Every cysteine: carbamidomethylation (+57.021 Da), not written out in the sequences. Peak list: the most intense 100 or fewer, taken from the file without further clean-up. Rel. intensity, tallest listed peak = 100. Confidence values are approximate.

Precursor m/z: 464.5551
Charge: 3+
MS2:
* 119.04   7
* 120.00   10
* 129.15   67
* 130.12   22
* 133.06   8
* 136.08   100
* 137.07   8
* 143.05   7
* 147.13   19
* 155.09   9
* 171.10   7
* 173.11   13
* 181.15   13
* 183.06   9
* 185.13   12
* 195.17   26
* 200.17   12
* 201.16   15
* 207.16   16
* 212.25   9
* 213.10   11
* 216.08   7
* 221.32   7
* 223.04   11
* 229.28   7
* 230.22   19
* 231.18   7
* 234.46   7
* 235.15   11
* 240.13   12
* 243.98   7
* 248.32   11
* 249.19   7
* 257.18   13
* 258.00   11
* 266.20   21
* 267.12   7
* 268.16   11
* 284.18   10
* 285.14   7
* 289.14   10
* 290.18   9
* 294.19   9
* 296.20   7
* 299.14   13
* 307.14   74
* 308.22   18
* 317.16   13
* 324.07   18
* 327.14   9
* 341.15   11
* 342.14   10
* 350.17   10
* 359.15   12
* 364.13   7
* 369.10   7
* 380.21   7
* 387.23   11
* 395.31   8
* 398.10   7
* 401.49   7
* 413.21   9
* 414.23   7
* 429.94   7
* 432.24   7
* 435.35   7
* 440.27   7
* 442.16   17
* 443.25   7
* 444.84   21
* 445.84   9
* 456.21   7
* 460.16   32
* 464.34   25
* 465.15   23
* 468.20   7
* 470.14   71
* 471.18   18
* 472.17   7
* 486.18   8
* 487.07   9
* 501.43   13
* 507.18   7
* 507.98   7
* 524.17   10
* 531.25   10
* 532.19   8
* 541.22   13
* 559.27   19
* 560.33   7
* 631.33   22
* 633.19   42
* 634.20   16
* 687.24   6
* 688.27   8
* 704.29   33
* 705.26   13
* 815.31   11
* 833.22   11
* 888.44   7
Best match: TKETVEAYYCK
Reliability: firm
Mods: only the fixed ones
Share of listed intensity explained: 43%
Measured neutral mass: 1390.643 Da
Order not fixed by the main ion series: T1-K2
Peaks accounted for:
129.15 y(1)-H2O
136.08 immonium Y
147.13 y(1)
213.10 b(2)-NH3
230.22 b(2)
289.14 y(2)-H2O
307.14 y(2)
341.15 b(3)-H2O
359.15 b(3)
380.21 b(7)^2
432.24 a(4)
442.16 b(4)-H2O
460.16 b(4)
470.14 y(3)
471.18 y(3) 13C
559.27 b(5)
560.33 b(5) 13C
633.19 y(4)
634.20 y(4) 13C
687.24 y(5)-NH3
688.27 b(6)
704.29 y(5)
705.26 y(5) 13C

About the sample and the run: The sample was obtained from Plasmodium berghei anka. Experimental condition: strain: ANKA. MS2 resolution: low (0.5 m/z tolerance).